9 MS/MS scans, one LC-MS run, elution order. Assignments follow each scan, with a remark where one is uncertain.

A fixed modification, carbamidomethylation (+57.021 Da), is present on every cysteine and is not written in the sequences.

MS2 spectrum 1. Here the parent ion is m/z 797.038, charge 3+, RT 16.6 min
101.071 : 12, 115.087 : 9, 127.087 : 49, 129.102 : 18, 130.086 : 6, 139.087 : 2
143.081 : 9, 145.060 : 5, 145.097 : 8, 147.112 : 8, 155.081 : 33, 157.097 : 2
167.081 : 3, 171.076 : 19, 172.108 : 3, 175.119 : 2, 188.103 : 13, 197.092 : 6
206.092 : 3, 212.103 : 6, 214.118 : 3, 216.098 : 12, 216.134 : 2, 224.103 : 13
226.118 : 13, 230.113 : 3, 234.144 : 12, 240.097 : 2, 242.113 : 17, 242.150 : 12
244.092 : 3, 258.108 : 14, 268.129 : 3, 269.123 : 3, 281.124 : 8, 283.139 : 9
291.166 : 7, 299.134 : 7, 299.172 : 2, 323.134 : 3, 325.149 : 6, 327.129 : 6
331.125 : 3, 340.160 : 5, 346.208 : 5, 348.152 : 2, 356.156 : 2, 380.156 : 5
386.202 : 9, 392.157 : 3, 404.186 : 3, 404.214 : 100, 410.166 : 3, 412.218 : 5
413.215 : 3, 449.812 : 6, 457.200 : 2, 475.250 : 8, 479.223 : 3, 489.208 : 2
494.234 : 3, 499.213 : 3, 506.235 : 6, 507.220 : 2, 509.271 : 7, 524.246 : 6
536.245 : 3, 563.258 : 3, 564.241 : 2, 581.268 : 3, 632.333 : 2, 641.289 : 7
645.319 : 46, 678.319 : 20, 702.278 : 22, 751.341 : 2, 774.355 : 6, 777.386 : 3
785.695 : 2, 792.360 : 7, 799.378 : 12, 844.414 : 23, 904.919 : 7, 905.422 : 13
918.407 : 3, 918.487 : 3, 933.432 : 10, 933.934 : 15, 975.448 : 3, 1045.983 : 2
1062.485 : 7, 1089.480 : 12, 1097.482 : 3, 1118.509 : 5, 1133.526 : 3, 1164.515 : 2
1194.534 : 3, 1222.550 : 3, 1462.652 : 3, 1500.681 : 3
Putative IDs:
* GPSGPQGPGGPP(ox)GP(ox)KGNSGEP(ox)GAP(ox)GSK (confidence 0.55)
* GPSGPQGPGGP(ox)P(ox)GPKGNSGEP(ox)GAP(ox)GSK (confidence 0.10)
The doubt is over which residue is modified.
Fragment ions (best match): 101.071 is immonium Q, 127.087 is a2, 129.102 is y1-H2O, 130.086 is y1-NH3, 143.081 is internal-P(ox)G-CO, 145.060 is internal-SG, 147.112 is y1, 155.081 is b2, 171.076 is internal-P(ox)G, 212.103 is internal-GPG, 214.118 is a3, 216.134 is y2-H2O, 224.103 is b3-H2O, 226.118 is internal-PQ, 234.144 is y2, 240.097 is internal-P(ox)GS-H2O, 242.113 is b3, 242.150 is internal-P(ox)K, 258.108 is internal-P(ox)GS, 268.129 is internal-GPP(ox), 269.123 is internal-GPGG, 281.124 is b4-H2O, 283.139 is internal-GPQ, 291.166 is y3, 299.134 is b4, 299.172 is internal-GP(ox)K, 325.149 is internal-GGPP(ox), 340.160 is internal-GPQG, 386.202 is y4-H2O, 404.214 is y4, 412.218 is internal-P(ox)GP(ox)K, 413.215 is internal-P(ox)KGN, 475.250 is y5, 479.223 is internal-PGGPP(ox)G, 494.234 is internal-PQGPGG, 499.213 is internal-P(ox)GAP(ox)GS, 506.235 is b6-H2O, 507.220 is b6-NH3, 509.271 is internal-PP(ox)GP(ox)K, 524.246 is b6, 563.258 is b7-H2O, 564.241 is b7-NH3, 581.268 is b7, 645.319 is y7, 678.319 is b8, 774.355 is y8, 792.360 is b10, 799.378 is y17^2+, 904.919 is y20^2+, 905.422 is y20^2+ 13C, 918.407 is y10, 933.432 is y21^2+, 933.934 is y21^2+ 13C, 1045.983 is y23^2+, 1089.480 is y12, 1500.681 is y16

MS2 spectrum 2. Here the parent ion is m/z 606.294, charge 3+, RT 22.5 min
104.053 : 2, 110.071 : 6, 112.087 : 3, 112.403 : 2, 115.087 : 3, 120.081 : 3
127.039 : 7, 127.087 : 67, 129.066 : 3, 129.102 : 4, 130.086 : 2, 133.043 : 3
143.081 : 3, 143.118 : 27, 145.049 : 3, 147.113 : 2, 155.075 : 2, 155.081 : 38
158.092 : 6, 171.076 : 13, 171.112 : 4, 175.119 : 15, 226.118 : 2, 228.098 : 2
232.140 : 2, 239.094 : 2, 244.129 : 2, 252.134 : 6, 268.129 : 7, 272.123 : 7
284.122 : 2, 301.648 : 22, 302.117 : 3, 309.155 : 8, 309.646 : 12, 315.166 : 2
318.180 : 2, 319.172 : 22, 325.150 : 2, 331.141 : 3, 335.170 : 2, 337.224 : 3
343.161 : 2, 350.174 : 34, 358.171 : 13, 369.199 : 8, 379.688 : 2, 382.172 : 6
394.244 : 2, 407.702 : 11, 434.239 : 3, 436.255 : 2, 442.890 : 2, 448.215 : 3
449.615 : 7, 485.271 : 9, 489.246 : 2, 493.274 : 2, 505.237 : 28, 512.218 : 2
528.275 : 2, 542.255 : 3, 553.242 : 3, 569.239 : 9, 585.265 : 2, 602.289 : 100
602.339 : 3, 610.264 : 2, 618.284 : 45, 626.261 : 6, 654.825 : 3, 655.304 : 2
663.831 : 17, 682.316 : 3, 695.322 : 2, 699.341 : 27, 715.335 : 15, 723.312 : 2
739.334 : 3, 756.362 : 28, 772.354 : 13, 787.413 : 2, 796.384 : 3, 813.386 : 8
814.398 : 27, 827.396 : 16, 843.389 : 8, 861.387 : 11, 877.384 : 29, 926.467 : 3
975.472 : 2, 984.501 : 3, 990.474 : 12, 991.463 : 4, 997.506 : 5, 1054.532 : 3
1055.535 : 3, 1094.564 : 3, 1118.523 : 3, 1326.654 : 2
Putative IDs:
* GPP(ox)GPM(ox)GPPGLAGPPGESGR (confidence 0.30)
* GPP(ox)GP(ox)MGPPGLAGPPGESGR (confidence 0.20)
* GPP(ox)GPMGP(ox)PGLAGPPGESGR (confidence 0.10)
The doubt is over which residue is modified.
Fragment ions (best match): 104.053 is immonium M, 112.087 is immonium R-NH3, 127.087 is a2, 129.066 is internal-AG, 143.081 is internal-P(ox)G-CO, 143.118 is internal-GL-CO, 155.081 is b2, 158.092 is y1-NH3, 171.076 is internal-P(ox)G, 171.112 is internal-GL, 175.119 is y1, 226.118 is internal-AGP, 232.140 is y2, 252.134 is internal-GPP, 268.129 is b3, 284.122 is internal-PGE, 301.648 is y6^2+, 302.117 is internal-GPM(ox), 309.155 is internal-GPPG, 319.172 is y3, 325.150 is b4, 350.174 is y7^2+, 436.255 is internal-PPGLA, 448.215 is y4, 493.274 is internal-PPGLAG, 505.237 is y5, 512.218 is internal-PP(ox)GPM(ox), 553.242 is internal-PM(ox)GPPG, 569.239 is b6, 585.265 is y6-NH3, 602.289 is y6, 626.261 is b7, 682.316 is y7-NH3, 695.322 is a8, 699.341 is y7, 723.312 is b8, 739.334 is y8-NH3, 756.362 is y8, 813.386 is b10-CH4SO, 827.396 is y9, 877.384 is b10, 926.467 is b11-CH4SO, 990.474 is b11, 997.506 is y11, 1054.532 is b13-CH4SO, 1055.535 is b13-CH4SO 13C, 1094.564 is y12, 1118.523 is b13

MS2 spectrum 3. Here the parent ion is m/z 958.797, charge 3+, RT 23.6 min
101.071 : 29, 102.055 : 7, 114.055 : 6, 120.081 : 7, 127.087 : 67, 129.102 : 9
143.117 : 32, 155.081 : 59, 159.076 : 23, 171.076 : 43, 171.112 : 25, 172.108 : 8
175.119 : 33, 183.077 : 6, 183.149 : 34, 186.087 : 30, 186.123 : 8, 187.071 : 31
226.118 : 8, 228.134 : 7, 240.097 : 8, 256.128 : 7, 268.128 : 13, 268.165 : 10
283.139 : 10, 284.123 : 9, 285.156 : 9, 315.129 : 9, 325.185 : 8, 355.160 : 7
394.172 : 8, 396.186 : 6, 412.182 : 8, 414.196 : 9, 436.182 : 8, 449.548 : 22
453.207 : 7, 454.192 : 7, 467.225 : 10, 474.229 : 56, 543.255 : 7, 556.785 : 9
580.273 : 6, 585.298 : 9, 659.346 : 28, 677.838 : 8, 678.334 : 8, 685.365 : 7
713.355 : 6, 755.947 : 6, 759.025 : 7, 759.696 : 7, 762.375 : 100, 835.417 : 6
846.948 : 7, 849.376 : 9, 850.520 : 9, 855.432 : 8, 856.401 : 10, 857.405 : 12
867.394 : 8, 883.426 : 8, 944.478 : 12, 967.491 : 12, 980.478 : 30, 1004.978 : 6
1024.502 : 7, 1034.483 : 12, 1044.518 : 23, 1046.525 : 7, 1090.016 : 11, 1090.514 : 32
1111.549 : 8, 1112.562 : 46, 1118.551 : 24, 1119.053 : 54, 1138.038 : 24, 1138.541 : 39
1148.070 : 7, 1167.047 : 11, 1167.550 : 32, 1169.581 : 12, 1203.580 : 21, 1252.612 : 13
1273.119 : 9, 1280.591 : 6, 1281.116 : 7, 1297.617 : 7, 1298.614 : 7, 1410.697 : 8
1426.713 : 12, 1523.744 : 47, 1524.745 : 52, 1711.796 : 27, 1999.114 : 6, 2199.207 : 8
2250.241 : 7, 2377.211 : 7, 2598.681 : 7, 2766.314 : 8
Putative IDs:
* GEQGPP(ox)GPP(ox)GFQGLP(ox)GPSGPAGEVGKP(ox)GER (confidence 0.35)
Fragment ions: 101.071 is immonium Q, 102.055 is immonium E, 120.081 is immonium F, 159.076 is a2, 175.119 is y1, 187.071 is b2, 226.118 is internal-GPA, 268.128 is internal-GPP(ox), 283.139 is internal-QGP, 315.129 is b3, 355.160 is internal-P(ox)GPS, 396.186 is internal-QGPP(ox), 412.182 is internal-EQGP, 467.225 is internal-PSGPAG, 474.229 is y4, 543.255 is internal-PP(ox)GFQ, 556.785 is y11^2+, 585.298 is y12^2+, 659.346 is y6, 762.375 is y16^2+, 849.376 is b9, 944.478 is y9, 1004.978 is y21-NH3^2+, 1112.562 is y11, 1118.551 is y23^2+, 1119.053 is y23^2+ 13C, 1138.541 is y24-NH3^2+, 1169.581 is y12, 1203.580 is y25^2+, 1410.697 is y15, 1523.744 is y16, 1524.745 is y16 13C

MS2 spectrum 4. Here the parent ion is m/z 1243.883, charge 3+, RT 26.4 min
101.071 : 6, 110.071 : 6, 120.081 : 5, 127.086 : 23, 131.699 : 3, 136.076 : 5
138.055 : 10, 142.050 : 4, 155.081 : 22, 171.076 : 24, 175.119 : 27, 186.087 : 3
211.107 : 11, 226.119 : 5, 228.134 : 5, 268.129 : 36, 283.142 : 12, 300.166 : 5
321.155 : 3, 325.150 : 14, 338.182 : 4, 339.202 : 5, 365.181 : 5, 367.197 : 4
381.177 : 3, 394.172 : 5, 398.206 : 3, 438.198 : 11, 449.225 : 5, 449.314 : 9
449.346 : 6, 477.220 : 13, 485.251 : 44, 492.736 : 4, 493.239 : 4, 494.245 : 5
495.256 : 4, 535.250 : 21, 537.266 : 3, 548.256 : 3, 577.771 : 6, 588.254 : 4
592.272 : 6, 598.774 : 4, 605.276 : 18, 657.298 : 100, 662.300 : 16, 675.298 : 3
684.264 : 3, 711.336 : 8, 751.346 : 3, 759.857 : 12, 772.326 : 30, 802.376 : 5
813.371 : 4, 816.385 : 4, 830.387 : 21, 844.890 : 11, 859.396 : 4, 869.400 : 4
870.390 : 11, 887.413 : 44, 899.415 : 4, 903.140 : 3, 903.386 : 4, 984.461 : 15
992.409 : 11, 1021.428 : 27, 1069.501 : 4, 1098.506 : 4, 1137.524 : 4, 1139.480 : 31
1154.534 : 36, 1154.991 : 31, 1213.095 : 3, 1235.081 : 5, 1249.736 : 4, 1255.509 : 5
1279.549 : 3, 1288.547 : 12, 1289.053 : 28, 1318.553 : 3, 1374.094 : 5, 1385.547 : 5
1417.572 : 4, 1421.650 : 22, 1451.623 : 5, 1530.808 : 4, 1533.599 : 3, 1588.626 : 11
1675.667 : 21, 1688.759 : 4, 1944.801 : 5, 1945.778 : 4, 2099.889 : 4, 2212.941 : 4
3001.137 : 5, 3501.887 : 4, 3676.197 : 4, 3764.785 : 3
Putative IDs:
* GPQGHQGPAGPP(ox)GPP(ox)GPP(ox)GPP(ox)GVSGGGYDFGYDGDFYR (confidence 0.70)
Fragment ions: 101.071 is immonium Q, 110.071 is immonium H, 120.081 is immonium F, 127.086 is a2, 136.076 is immonium Y, 155.081 is b2, 171.076 is internal-P(ox)G, 175.119 is y1, 186.087 is internal-QG, 211.107 is internal-PP(ox), 226.119 is internal-PQ, 268.129 is internal-GPP(ox), 283.142 is b3, 321.155 is y2-NH3, 325.150 is internal-GPP(ox)G, 338.182 is y2, 365.181 is internal-PP(ox)GP, 367.197 is internal-PP(ox)GV, 381.177 is internal-P(ox)GPP(ox), 438.198 is internal-P(ox)GPP(ox)G, 449.225 is a5, 477.220 is b5, 485.251 is y3, 492.736 is b11^2+, 493.239 is internal-PAGPP(ox)G, 535.250 is internal-PP(ox)GPP(ox)G, 537.266 is internal-P(ox)GPP(ox)GV, 548.256 is internal-PQGHQ, 577.771 is b13^2+, 588.254 is b6-NH3, 605.276 is b6, 657.298 is y5, 662.300 is b7, 711.336 is b16^2+, 751.346 is b17-NH3^2+, 759.857 is b17^2+, 772.326 is y6, 813.371 is b9-NH3, 816.385 is b18^2+, 830.387 is b9, 844.890 is b19^2+, 869.400 is b10-H2O, 870.390 is b10-NH3, 887.413 is b10, 984.461 is b11, 992.409 is y8, 1021.428 is y19^2+, 1139.480 is y9, 1154.534 is b13, 1154.991 is y22^2+, 1279.549 is y25-H2O^2+, 1288.547 is y25^2+, 1289.053 is y25^2+ 13C, 1417.572 is y11, 1421.650 is b16, 1588.626 is y14, 1675.667 is y15, 1688.759 is b19, 1944.801 is y18

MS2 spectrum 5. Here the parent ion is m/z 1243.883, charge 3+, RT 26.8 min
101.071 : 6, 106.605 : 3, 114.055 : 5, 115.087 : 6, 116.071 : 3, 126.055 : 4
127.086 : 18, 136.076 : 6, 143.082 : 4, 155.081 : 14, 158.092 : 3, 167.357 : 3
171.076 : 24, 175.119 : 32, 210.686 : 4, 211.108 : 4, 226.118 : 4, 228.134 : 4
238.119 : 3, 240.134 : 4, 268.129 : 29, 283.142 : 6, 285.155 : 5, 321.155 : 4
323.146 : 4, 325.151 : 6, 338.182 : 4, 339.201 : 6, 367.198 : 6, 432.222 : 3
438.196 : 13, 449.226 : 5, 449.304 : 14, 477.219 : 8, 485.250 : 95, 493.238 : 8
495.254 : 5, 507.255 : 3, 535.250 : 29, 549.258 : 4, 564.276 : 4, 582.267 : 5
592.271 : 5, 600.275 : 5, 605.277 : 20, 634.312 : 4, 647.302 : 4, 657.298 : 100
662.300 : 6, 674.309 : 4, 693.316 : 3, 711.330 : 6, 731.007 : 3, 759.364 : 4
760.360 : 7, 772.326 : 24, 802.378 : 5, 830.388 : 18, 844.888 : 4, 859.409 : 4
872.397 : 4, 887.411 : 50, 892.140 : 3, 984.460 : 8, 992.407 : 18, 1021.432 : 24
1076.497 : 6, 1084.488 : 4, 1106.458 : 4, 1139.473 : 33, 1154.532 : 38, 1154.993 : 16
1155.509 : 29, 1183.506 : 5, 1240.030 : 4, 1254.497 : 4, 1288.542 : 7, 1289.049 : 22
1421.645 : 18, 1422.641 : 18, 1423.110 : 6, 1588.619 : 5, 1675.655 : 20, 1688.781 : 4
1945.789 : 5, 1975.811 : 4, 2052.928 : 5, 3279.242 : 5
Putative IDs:
* GPQGHQGPAGPP(ox)GPP(ox)GPP(ox)GPP(ox)GVSGGGYDFGYDGDFYR (confidence 0.70)
Fragment ions: 101.071 is immonium Q, 127.086 is a2, 136.076 is immonium Y, 143.082 is internal-P(ox)G-CO, 155.081 is b2, 158.092 is y1-NH3, 171.076 is internal-P(ox)G, 175.119 is y1, 211.108 is internal-PP(ox), 226.118 is internal-PQ, 268.129 is internal-GPP(ox), 283.142 is b3, 321.155 is y2-NH3, 323.146 is internal-QGH, 325.151 is internal-GPP(ox)G, 338.182 is y2, 367.198 is internal-PP(ox)GV, 438.196 is internal-P(ox)GPP(ox)G, 449.226 is a5, 477.219 is b5, 485.250 is y3, 493.238 is internal-PAGPP(ox)G, 535.250 is internal-PP(ox)GPP(ox)G, 549.258 is b12^2+, 582.267 is y4-H2O, 600.275 is y4, 605.277 is b6, 657.298 is y5, 662.300 is b7, 674.309 is b15-NH3^2+, 711.330 is b16^2+, 759.364 is b8, 772.326 is y6, 830.388 is b9, 844.888 is b19^2+, 859.409 is a10, 887.411 is b10, 984.460 is b11, 992.407 is y8, 1021.432 is y19^2+, 1106.458 is y21^2+, 1139.473 is y9, 1154.532 is b13, 1154.993 is y22^2+, 1183.506 is y23^2+, 1240.030 is y24^2+, 1254.497 is y10, 1288.542 is y25^2+, 1421.645 is b16, 1422.641 is b16 13C, 1588.619 is y14, 1675.655 is y15, 1688.781 is b19

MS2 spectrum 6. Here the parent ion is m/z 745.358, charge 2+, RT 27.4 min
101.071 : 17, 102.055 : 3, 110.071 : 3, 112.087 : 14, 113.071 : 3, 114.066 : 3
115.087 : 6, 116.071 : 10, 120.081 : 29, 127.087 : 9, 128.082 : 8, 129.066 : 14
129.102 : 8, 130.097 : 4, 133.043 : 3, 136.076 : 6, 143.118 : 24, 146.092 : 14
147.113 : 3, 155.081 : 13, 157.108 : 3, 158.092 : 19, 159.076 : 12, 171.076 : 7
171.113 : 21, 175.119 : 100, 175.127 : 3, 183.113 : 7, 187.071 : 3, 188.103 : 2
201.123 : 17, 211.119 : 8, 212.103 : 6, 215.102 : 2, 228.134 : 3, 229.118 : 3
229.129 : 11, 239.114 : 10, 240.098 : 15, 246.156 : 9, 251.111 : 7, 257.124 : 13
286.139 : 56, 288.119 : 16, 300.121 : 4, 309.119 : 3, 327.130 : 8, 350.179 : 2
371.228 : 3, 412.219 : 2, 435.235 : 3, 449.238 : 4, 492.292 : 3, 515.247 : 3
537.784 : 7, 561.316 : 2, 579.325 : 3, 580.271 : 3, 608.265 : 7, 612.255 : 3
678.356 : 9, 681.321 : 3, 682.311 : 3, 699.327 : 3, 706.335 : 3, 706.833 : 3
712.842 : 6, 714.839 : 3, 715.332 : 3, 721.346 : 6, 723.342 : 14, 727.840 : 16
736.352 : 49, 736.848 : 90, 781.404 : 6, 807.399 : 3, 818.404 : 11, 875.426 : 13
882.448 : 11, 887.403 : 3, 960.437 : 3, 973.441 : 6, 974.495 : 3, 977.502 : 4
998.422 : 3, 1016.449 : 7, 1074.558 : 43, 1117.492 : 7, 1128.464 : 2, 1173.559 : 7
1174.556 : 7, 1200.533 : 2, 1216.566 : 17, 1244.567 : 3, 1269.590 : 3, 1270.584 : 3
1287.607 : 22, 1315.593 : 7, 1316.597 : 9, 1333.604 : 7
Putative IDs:
* QQSLETAMSFVAR and a sodium ion in place of a proton (+21.982 Da), position not fixed by the fragments (confidence 0.90)
Fragment ions: 101.071 is a1, 112.087 is immonium R-NH3, 120.081 is immonium F, 143.118 is internal-VA-CO, 157.108 is y1-H2O, 158.092 is y1-NH3, 171.113 is internal-VA, 175.119 is y1, 183.113 is internal-SL-H2O, 201.123 is internal-SL, 229.129 is a2, 239.114 is b2-H2O, 240.098 is b2-NH3, 246.156 is y2, 257.124 is b2, 327.130 is b3-NH3, 492.292 is y4, 561.316 is y5-H2O, 579.325 is y5, 580.271 is a5, 608.265 is b5, 681.321 is y12^2+, 736.352 is precursor-H2O^2+, 736.848 is precursor-NH3^2+, 781.404 is y7, 882.448 is y8, 998.422 is b9, 1016.449 is y9-NH3, 1128.464 is b10-NH3, 1216.566 is y11-NH3, 1244.567 is b11, 1287.607 is a12, 1315.593 is b12, 1316.597 is b12 13C

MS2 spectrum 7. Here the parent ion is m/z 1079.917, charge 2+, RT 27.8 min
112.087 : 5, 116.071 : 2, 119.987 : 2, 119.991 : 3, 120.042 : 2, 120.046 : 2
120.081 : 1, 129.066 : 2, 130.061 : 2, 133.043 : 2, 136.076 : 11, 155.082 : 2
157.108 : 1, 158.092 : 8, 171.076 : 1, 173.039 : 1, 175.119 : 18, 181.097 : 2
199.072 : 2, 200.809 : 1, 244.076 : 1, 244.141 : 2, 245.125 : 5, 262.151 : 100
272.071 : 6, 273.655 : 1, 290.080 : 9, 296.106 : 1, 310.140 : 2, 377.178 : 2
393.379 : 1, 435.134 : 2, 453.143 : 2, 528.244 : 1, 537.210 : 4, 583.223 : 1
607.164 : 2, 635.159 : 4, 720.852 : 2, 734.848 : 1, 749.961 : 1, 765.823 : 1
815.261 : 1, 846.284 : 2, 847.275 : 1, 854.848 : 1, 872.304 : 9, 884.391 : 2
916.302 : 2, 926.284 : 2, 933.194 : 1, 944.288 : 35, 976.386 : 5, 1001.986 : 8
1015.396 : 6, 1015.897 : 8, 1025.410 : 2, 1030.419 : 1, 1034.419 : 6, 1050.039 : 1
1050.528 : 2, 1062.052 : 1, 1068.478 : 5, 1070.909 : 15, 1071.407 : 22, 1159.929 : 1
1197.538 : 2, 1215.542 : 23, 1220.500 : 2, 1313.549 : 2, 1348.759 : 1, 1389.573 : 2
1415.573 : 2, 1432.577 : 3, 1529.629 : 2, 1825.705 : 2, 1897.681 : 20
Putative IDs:
* ECYCPPDFPSALYCDSR with a sodium ion in place of a proton (+21.982 Da) (unlocalised) (confidence 0.90)
Fragment ions: 112.087 is immonium R-NH3, 120.081 is immonium F, 133.043 is immonium C(cam), 136.076 is immonium Y, 157.108 is y1-H2O, 158.092 is y1-NH3, 175.119 is y1, 244.141 is y2-H2O, 245.125 is y2-NH3, 262.151 is y2, 272.071 is b2-H2O, 290.080 is b2, 377.178 is y3, 435.134 is b3-H2O, 453.143 is b3, 537.210 is y4, 884.391 is y7, 926.284 is b7-H2O, 944.288 is b7, 1015.396 is y16^2+, 1015.897 is y16^2+ 13C, 1068.478 is y9, 1070.909 is precursor-H2O^2+, 1071.407 is precursor-NH3^2+, 1197.538 is y10-H2O, 1215.542 is y10, 1432.577 is y12-NH3, 1529.629 is y13-NH3, 1897.681 is b15

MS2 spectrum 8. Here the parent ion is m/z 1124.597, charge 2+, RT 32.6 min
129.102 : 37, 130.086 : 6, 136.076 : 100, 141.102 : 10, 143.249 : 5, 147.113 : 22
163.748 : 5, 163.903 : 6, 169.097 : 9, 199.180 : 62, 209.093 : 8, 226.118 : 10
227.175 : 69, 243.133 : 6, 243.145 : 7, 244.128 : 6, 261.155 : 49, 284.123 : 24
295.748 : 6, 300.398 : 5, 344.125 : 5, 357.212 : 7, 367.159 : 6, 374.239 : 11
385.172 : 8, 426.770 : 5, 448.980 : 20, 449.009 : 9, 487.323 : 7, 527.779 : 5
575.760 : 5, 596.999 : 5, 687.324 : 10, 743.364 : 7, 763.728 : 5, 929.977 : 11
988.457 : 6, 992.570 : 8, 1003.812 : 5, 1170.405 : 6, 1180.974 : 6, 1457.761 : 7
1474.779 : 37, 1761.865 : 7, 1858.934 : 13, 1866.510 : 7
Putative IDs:
* LLYPADTPVGNDQLLEILNK with a sodium ion in place of a proton (+21.982 Da) (unlocalised) (confidence 0.40)
Fragment ions: 129.102 is y1-H2O, 130.086 is y1-NH3, 136.076 is immonium Y, 141.102 is internal-PA-CO, 147.113 is y1, 169.097 is internal-PA, 199.180 is a2, 227.175 is b2, 243.145 is y2-H2O, 244.128 is y2-NH3, 261.155 is y2, 284.123 is internal-PAD, 357.212 is y3-NH3, 374.239 is y3, 385.172 is internal-PADT, 487.323 is y4, 929.977 is y17^2+, 992.570 is y8, 1457.761 is y13-NH3, 1474.779 is y13, 1761.865 is b16, 1858.934 is y17

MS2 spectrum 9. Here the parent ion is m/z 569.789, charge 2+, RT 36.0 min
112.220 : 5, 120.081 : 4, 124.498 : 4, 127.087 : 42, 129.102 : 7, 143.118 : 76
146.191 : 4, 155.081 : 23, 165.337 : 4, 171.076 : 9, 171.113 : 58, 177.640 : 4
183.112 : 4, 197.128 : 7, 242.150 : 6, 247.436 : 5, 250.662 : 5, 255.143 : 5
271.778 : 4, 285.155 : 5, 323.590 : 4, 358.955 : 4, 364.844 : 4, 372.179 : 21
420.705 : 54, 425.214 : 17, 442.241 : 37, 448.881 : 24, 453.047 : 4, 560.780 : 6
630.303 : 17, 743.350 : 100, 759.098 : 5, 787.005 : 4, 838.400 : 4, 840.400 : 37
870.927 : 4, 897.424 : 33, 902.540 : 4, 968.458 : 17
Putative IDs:
* GLAGPP(ox)GMP(ox)GPR (confidence 0.70)
Fragment ions: 127.087 is internal-GP-CO, 143.118 is a2, 155.081 is internal-GP, 171.076 is internal-P(ox)G, 171.113 is b2, 242.150 is b3, 255.143 is y2-NH3, 372.179 is y7^2+, 420.705 is y8^2+, 425.214 is y4-NH3, 442.241 is y4, 560.780 is precursor-H2O^2+, 630.303 is y6, 743.350 is y7, 840.400 is y8, 897.424 is y9, 968.458 is y10

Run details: Species sampled: Homo sapiens. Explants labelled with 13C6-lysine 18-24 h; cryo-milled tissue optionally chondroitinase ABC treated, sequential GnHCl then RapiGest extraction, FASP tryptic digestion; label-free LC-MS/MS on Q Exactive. Experimental condition: material: Dupuytren's nodule explant tissue; clinical group: Dupuytren's disease. Proteins were digested with trypsin. The measurements were made on Q Exactive.